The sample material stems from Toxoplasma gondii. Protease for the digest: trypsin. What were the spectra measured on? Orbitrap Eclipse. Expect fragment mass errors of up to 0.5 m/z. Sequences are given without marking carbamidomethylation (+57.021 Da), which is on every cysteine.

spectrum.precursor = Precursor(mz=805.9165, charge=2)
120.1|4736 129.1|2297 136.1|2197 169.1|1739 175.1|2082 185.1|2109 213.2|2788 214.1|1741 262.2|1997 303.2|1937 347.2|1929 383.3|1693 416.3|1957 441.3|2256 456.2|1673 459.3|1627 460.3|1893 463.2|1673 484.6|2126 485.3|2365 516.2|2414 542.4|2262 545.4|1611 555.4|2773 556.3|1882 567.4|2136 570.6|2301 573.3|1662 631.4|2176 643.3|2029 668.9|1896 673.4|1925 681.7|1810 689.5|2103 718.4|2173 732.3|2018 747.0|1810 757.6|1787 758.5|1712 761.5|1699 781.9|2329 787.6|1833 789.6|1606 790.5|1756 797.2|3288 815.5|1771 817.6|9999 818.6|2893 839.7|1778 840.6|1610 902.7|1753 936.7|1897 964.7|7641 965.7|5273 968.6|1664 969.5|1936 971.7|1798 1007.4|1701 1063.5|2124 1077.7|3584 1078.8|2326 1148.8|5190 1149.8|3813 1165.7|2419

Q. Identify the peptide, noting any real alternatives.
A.
1. GSSACALFPFLLAEK 99%

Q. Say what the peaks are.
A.
  120.1 F immonium
  129.1 y1-H2O
  303.2 b4
  347.2 y3
  460.3 y4
  463.2 b5
  516.2 b6-H2O
  555.4 y5-H2O
  573.3 y5
  797.2 p-H2O++
  817.6 y7
  818.6 y7 M+1
  964.7 y8
  965.7 y8 M+1
  1077.7 y9
  1078.8 y9 M+1
  1148.8 y10
  1149.8 y10 M+1

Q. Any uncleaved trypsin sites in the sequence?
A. Zero missed sites.

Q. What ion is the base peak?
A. The ion at m/z 817.6 is y7, corresponding to the last 7 residues (PFLLAEK), charge 1+.

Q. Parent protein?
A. GPI inositol-deacylase (TGME49_310350, S8G3I4), residues 949 to 963.